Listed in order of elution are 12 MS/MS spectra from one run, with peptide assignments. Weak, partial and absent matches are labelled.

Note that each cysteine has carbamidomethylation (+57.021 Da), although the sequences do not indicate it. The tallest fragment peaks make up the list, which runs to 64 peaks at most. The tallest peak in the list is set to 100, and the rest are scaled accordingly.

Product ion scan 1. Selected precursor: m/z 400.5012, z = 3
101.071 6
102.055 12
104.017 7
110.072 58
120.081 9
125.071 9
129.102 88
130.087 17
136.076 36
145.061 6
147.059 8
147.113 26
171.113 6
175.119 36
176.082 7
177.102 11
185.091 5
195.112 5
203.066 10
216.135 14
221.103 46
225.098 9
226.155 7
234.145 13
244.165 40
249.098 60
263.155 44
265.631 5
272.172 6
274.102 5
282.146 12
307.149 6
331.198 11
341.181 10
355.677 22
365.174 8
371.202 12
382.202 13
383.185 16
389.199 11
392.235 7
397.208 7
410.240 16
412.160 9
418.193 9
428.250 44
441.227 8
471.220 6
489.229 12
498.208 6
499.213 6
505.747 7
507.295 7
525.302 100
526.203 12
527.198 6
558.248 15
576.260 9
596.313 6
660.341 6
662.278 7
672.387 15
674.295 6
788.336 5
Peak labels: nothing assigned
Match: no confident match
A peptide near this m/z would explain some peaks: SKSDASTPPSPK [z=3] - y1 147.113, b2 216.135, y2 244.165, y3 331.198, b4 418.193, y4 428.250, b5 489.229, y5 525.302, b6 576.260

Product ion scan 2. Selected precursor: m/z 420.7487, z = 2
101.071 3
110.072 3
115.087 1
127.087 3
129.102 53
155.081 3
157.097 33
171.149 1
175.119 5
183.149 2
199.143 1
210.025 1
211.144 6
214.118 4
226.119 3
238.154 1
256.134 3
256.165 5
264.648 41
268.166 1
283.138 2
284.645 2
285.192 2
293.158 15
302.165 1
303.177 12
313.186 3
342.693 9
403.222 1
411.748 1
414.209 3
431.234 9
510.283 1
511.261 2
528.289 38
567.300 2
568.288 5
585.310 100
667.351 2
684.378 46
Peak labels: nothing assigned
Match: unassigned
A peptide near this m/z would explain some peaks: GVVGPQGAR [z=2] - b2 157.097, y1 175.119, b3 256.165, y3 303.177, b4 313.186, y4 431.234, y5 528.289, y6 585.310, y7 684.378

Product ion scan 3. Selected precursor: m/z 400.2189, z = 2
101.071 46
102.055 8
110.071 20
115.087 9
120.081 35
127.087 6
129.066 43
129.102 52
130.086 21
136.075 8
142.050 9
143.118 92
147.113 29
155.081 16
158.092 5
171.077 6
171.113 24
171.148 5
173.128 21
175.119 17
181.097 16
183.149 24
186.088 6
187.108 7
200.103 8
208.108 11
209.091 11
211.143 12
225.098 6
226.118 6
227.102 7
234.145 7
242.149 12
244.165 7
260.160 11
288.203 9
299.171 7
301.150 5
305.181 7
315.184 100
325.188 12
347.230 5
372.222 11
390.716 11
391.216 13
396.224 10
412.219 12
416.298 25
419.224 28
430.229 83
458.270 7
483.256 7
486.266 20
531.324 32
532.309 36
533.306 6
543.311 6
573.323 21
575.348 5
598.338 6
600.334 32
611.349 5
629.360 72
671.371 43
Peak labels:
147.113 → y1
372.222 → y4
671.371 → y7
129.066 → b2
299.171 → b4
129.102 → y1-H2O
130.086 → y1-NH3
483.256 → y5-H2O
101.071 → a2
391.216 → prec-H2O(2+)
102.055 → Imm-E
Match: GAVAEGPAK
How sure: about even
Next best: none close

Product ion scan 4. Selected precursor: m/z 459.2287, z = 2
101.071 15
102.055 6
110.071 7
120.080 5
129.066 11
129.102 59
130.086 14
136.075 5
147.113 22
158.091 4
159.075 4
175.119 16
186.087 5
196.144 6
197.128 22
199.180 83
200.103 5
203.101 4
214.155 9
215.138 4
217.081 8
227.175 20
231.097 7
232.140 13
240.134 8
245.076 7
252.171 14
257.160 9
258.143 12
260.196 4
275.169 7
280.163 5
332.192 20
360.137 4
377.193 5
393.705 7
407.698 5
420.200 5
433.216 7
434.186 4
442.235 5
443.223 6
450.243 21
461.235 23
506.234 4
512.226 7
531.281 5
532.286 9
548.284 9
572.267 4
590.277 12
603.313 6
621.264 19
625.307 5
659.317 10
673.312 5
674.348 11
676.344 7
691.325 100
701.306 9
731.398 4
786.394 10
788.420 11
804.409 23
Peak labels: nothing assigned
Match: unknown

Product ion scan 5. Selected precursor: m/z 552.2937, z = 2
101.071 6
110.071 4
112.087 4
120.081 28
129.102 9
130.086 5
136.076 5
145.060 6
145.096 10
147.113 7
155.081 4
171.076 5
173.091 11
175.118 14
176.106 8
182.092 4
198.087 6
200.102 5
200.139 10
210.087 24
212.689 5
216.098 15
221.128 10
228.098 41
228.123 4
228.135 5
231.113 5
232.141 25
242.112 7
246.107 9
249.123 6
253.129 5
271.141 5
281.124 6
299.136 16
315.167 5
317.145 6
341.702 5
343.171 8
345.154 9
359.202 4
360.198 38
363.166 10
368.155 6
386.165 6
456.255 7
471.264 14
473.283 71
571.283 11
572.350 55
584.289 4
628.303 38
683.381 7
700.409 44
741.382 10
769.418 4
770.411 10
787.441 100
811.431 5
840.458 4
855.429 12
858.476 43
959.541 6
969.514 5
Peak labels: nothing assigned
Match: unassigned

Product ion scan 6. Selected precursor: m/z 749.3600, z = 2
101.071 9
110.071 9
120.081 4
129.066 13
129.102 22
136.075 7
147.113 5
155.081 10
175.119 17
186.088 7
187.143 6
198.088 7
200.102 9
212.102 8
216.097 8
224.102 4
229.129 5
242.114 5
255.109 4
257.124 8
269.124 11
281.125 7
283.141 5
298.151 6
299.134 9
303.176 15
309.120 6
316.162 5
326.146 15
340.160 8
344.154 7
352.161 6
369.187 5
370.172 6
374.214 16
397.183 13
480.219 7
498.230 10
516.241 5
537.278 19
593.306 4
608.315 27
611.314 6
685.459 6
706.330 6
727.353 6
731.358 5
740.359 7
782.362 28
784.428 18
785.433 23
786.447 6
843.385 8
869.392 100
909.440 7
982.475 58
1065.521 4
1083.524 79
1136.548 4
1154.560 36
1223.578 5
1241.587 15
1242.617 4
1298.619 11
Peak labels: nothing assigned
Match: no reliable match

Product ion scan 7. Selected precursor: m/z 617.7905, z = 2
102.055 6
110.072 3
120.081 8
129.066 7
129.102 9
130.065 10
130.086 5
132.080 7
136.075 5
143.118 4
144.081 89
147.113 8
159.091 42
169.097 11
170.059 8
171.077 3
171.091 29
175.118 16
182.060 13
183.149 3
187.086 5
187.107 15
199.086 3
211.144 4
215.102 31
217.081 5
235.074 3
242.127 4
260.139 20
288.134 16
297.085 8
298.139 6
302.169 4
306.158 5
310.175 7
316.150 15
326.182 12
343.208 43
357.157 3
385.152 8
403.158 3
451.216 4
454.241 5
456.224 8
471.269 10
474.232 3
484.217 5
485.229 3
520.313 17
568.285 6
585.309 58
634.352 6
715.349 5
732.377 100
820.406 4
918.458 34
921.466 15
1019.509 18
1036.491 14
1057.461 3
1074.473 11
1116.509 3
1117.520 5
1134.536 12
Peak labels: nothing assigned
Match: no confident match

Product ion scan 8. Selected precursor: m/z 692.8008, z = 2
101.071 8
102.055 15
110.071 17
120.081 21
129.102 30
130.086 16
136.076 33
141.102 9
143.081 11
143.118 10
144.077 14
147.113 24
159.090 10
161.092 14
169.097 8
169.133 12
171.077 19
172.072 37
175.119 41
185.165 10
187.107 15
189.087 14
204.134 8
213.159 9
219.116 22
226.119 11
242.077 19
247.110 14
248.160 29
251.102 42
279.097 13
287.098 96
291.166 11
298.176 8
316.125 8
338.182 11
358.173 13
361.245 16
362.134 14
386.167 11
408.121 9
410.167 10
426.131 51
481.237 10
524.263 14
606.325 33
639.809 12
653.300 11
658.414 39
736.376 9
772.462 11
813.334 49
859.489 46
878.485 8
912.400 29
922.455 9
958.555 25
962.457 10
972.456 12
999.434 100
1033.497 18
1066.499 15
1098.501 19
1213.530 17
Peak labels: nothing assigned
Match: none found

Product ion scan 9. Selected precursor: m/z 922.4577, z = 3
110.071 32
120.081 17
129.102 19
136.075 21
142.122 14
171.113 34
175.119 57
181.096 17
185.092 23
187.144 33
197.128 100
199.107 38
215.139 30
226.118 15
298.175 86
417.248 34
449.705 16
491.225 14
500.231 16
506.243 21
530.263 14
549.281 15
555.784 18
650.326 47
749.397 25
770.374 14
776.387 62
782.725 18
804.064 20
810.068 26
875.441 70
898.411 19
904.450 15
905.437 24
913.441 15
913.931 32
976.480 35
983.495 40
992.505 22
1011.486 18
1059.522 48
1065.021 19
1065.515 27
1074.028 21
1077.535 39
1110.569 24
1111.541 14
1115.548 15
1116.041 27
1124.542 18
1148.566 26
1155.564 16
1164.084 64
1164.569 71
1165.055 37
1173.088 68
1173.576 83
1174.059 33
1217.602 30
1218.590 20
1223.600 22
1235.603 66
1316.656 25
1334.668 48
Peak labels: nothing assigned
Match: not identified

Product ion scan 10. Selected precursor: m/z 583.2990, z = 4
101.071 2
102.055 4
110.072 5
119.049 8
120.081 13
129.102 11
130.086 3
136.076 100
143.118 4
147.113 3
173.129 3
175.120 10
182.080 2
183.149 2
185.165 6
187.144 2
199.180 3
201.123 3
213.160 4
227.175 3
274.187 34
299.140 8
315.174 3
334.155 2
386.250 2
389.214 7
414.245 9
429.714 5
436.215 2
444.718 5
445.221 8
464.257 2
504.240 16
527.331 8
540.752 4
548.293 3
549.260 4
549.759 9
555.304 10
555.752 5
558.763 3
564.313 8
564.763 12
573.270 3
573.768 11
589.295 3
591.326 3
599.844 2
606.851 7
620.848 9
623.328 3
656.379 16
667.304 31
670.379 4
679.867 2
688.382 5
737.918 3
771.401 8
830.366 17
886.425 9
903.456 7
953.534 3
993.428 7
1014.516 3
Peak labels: nothing assigned
Match: no peptide assigned

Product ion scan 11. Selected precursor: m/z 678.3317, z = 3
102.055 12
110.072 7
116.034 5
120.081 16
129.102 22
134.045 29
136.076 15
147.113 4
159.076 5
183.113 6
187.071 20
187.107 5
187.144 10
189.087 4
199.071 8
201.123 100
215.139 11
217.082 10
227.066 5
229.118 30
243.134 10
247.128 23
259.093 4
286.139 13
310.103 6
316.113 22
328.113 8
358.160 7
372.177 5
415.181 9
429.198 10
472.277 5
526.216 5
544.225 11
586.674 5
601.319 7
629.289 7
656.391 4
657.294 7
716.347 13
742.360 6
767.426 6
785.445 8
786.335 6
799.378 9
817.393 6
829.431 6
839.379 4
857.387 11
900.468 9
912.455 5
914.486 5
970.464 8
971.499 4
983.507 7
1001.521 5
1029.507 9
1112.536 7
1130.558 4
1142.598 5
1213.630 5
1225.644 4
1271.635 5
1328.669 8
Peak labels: nothing assigned
Match: no confident match

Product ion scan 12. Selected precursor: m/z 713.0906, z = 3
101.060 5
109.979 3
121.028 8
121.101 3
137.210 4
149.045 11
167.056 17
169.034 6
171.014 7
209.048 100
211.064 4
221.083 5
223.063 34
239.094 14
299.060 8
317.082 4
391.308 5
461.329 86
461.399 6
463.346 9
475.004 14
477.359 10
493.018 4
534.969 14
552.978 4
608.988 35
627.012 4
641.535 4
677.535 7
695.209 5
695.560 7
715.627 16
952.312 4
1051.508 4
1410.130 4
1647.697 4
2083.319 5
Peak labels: nothing assigned
Match: unassigned

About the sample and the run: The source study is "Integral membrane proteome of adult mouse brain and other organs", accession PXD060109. The material is from Mus musculus. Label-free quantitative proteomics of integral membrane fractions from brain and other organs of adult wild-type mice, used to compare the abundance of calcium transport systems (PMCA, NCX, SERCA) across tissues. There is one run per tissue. The sample: genotype: wild type; material: bladder; extract: integral membrane fraction (carbonate-extracted); time: adult. The peptides come from proteins digested with trypsin.